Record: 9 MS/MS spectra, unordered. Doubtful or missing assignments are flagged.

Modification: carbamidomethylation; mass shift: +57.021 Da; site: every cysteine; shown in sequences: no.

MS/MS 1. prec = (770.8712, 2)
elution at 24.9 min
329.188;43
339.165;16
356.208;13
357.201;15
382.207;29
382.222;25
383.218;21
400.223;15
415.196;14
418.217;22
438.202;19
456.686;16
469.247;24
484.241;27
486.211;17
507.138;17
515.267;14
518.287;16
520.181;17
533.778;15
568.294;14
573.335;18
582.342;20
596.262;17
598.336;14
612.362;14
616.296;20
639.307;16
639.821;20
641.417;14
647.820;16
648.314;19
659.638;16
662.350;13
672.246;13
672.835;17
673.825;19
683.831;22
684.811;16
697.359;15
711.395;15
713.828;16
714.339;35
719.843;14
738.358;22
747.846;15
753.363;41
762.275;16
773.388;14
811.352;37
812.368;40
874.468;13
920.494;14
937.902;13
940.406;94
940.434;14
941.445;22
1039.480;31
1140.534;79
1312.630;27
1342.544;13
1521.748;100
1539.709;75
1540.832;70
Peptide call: none found

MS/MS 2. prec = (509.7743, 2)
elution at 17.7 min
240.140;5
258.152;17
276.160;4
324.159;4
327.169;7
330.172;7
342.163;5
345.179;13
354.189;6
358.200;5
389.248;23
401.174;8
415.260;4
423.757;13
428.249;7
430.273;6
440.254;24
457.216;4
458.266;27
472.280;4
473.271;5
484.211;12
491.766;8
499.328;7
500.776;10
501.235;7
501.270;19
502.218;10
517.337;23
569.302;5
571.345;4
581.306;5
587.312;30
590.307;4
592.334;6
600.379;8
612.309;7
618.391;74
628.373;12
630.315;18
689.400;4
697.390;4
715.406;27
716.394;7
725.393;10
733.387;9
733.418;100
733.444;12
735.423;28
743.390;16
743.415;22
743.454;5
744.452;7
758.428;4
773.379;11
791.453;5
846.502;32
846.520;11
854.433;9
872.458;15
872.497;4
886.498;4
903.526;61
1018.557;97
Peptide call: ADVKSELEK
Estimated confidence: moderate, 65%
Peak labels:
276.160	y2
389.248	y3
733.418	y6
501.270	b5
630.315	b6
743.390	b7
872.458	b8
587.312	y5-H2O
715.406	y6-H2O
716.394	y6-NH3
358.200	y6-H2O²⁺
612.309	b6-H2O
725.393	b7-H2O
854.433	b8-H2O
258.152	a3
500.776	parent-H2O²⁺
1018.557	parent
327.169	int(KSE-H2O)
330.172	int(SEL)
345.179	int(KSE)
458.266	int(KSEL)

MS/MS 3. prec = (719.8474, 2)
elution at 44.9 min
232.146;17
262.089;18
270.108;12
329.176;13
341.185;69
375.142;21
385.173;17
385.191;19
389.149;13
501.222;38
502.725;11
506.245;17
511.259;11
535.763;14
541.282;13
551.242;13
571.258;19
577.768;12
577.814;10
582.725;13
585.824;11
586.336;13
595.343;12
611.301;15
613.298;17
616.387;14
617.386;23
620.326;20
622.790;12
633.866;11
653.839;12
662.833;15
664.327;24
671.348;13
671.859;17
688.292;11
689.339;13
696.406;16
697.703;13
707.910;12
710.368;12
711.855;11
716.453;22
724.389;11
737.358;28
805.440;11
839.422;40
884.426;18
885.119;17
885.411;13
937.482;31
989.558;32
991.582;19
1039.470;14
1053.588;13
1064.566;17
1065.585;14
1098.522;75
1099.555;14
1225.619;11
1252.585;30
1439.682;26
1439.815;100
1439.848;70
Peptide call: unidentified

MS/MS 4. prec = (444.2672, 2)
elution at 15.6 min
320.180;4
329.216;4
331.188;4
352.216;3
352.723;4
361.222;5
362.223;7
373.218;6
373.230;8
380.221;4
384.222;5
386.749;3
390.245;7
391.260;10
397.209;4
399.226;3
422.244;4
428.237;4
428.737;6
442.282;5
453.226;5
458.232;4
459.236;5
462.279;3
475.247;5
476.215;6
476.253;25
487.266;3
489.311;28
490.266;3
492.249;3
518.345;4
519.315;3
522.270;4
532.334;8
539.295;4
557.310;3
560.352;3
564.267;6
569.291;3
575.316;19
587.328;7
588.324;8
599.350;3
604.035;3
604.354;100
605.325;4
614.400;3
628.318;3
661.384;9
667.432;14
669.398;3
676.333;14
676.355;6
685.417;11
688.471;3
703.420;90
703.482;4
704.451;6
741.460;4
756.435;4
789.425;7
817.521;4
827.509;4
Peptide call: none found

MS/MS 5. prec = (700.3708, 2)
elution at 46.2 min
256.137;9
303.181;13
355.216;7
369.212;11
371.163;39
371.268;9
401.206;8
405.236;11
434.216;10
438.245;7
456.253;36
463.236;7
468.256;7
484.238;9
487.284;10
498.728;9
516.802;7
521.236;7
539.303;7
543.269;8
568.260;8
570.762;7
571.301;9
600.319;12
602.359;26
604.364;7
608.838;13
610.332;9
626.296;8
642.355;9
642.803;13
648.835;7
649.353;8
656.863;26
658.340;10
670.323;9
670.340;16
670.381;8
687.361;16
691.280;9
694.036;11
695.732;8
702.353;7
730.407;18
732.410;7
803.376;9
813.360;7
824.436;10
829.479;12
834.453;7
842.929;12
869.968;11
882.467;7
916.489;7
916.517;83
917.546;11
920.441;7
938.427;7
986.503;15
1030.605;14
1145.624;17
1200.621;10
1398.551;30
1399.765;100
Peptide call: NKRVPFSSSYSK
Estimated confidence: weak, 45%
Peak labels:
484.238	y4
829.479	b7
916.489	b8
986.503	b9-NH3

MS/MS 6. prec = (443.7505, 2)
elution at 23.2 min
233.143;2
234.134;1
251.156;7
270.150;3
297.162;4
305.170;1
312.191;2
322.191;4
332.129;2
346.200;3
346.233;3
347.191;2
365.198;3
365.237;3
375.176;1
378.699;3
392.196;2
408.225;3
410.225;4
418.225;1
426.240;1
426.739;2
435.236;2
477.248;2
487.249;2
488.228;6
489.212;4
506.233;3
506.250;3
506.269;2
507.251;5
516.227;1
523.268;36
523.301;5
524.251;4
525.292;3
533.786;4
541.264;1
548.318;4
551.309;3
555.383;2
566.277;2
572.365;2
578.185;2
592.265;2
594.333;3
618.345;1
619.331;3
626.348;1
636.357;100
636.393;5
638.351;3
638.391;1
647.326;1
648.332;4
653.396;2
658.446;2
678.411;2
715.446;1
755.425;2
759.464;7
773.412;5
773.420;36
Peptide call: LHLNSFR
Estimated confidence: weak, 40%
Peak labels:
322.191	y2
523.268	y4
636.357	y5
773.412	y6
392.196	y3-NH3
506.233	y4-NH3
618.345	y5-H2O
619.331	y5-NH3
378.699	y6-NH3²⁺
233.143	b2-H2O
435.236	parent-NH3²⁺

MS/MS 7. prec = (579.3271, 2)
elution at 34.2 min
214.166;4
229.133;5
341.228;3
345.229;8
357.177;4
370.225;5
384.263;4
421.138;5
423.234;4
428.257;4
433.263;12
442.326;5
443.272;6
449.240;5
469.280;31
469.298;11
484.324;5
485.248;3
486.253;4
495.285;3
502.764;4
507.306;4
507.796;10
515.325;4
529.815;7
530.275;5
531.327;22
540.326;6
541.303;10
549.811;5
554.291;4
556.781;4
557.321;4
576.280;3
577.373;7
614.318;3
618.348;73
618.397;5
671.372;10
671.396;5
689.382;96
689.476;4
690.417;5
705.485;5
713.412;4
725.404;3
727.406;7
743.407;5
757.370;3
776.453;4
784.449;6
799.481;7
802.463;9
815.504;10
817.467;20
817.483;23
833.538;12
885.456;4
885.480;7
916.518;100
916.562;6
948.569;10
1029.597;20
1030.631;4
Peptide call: no peptide assigned

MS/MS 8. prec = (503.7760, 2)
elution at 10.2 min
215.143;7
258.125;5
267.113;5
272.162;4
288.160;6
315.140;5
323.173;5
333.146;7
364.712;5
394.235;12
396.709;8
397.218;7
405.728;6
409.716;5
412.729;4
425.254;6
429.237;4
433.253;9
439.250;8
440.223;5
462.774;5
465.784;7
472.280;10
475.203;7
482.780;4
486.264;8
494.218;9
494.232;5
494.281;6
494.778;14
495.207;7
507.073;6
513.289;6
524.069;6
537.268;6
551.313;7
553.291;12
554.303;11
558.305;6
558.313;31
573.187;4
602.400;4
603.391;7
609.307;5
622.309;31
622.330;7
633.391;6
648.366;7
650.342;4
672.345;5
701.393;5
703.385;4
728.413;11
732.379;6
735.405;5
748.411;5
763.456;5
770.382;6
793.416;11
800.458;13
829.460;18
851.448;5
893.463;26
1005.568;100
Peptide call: unknown

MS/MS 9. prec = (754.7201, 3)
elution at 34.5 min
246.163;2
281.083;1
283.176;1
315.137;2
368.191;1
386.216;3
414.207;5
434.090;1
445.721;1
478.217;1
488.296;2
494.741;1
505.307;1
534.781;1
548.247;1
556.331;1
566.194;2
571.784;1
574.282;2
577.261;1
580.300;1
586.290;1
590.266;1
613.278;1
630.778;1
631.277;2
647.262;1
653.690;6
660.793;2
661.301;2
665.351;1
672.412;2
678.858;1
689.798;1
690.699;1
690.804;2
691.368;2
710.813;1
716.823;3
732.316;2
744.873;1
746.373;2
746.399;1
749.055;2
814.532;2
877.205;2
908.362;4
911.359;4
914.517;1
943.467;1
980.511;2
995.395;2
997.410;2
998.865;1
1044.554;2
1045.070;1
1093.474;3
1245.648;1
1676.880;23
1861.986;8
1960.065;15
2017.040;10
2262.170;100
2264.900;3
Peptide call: no peptide assigned

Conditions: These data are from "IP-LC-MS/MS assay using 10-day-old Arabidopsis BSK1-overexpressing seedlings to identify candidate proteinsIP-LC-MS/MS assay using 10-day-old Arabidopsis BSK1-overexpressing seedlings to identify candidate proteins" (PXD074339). The sample derives from Arabidopsis thaliana. Conditions of this sample: material: seedlings; time: 10 days; extract: anti-GFP immunoprecipitation. Proteins were cut into peptides with trypsin. MS/MS on timsTOF Pro, fragmentation by CID.